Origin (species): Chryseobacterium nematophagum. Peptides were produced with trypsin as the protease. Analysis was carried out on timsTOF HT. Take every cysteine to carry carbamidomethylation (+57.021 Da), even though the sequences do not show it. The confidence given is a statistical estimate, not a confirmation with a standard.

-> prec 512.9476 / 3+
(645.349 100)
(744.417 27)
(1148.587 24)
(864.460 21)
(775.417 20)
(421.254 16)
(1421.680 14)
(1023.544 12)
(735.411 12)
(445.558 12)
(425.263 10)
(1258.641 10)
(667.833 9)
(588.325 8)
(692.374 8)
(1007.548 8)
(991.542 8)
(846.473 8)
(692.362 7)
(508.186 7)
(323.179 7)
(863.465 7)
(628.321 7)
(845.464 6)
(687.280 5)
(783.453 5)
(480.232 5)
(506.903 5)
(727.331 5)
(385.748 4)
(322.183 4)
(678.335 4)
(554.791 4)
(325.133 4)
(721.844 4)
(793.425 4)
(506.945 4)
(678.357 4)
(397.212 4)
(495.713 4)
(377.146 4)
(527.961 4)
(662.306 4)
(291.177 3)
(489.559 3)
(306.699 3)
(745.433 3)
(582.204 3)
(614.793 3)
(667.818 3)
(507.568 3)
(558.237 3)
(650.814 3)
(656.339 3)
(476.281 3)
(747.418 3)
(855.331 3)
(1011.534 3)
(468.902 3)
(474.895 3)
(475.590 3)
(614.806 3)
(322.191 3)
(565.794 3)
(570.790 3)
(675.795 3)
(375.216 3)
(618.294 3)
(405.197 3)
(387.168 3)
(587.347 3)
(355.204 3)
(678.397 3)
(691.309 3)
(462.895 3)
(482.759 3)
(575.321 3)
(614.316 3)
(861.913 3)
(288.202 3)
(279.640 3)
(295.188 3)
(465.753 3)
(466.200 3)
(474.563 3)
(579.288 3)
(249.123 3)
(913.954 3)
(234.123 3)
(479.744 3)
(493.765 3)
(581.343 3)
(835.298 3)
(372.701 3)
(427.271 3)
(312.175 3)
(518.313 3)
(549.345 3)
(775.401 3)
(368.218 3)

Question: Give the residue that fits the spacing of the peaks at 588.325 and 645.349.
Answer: gap=57.024; residue=glycine (G); residue mass=57.021

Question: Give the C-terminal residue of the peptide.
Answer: R (arginine).

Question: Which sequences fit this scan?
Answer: ILHAEQTVGYIHR
Certainty: 99%

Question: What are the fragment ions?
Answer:
312.175,y2+
425.263,y3+
588.325,y4+
645.349,y5+
323.179,y5++
744.417,y6+
845.464,y7+
692.374,b6+
793.425,b7+
397.212,b7++
628.321,y5-NH3+
775.417,b7-H2O+
506.945,p-H2O+++

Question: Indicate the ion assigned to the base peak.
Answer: The peak at m/z 645.349 is y5+: the last 5 residues (GYIHR), charge 1+.